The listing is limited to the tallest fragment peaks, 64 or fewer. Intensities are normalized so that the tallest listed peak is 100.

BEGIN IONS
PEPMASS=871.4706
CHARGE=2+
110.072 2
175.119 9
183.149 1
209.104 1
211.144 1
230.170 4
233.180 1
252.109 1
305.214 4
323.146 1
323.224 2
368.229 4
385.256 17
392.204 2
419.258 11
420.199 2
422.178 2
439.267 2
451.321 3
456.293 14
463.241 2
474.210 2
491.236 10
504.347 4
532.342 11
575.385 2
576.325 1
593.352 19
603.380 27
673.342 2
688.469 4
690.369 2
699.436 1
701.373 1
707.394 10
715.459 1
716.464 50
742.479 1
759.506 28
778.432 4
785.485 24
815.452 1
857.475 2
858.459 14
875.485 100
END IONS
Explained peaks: 175.12 [y1], 385.26 [y3], 456.29 [y4], 593.35 [y5], 707.39 [y6], 778.43 [y7], 875.49 [y8], 419.26 [b1], 532.34 [b2], 603.38 [b3], 716.46 [b4], 368.23 [y3-NH3], 439.27 [y4-NH3], 576.33 [y5-NH3], 690.37 [y6-NH3], 858.46 [y8-NH3], 699.44 [b4-NH3], 504.35 [a2], 575.39 [a3], 688.47 [a4], 183.15 [int. PL-CO], 209.10 [int. HA], 211.14 [int. PL], 252.11 [int. NH], 323.15 [int. ANH], 420.20 [int. PANH], 491.24 [int. PANHA], 110.07 [immonium H], 305.21 [whole tag]
Proposed sequence: (+304.21)-NLALC(+47.98)PANHAPLR 90%
Modifications: a TMTpro tag on the N-terminus and trioxidation on C5; Chemical formula: C68[13C]7H125N21[15N]2O22S; Calculated monoisotopic mass: 1740.9266 Da; Error: +0.0 ppm; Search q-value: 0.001; From protein: Catenin beta-1 (CTNNB1, P35222); Position in protein: 516-528; Protein's organism: Homo sapiens; Order taken from the database: P11-L12

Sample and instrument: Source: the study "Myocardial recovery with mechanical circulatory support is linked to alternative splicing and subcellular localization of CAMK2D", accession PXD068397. Species sampled: Homo sapiens. Cleaved with trypsin. The instrument was Q Exactive HF-X. Peaks come from MaxQuant's processed lists, in which most multiply charged fragments are given as 1+.